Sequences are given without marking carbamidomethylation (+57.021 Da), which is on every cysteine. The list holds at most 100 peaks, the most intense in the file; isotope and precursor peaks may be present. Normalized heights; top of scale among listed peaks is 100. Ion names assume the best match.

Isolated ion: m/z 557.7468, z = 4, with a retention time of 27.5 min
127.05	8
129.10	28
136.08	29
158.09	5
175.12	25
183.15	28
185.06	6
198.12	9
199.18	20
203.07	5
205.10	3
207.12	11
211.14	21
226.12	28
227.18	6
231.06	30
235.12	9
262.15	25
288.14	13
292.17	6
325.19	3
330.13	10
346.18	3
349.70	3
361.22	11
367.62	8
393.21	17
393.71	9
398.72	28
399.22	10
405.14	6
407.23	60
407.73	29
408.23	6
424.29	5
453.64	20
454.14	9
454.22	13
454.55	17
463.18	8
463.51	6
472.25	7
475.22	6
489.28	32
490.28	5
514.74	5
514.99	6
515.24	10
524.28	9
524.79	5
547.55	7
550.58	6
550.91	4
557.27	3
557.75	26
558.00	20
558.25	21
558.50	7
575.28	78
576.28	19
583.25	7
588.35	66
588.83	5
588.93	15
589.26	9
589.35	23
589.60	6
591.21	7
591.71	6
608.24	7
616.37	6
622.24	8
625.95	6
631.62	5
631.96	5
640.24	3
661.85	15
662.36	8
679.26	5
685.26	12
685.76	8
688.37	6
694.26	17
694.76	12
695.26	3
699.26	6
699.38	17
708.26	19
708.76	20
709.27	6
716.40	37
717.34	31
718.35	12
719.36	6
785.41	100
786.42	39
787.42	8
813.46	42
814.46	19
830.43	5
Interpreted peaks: nothing assigned
Best candidate: no peptide assigned
Precursor neutral mass: 2226.958 Da

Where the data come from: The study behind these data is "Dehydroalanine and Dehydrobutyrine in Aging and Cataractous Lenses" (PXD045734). The sample was taken from Homo sapiens. Experimental condition: material: lens fiber cells; extract: urea-insoluble fraction. Proteins were proteolysed with trypsin. MS instrument: Q Exactive | fragmentation: HCD.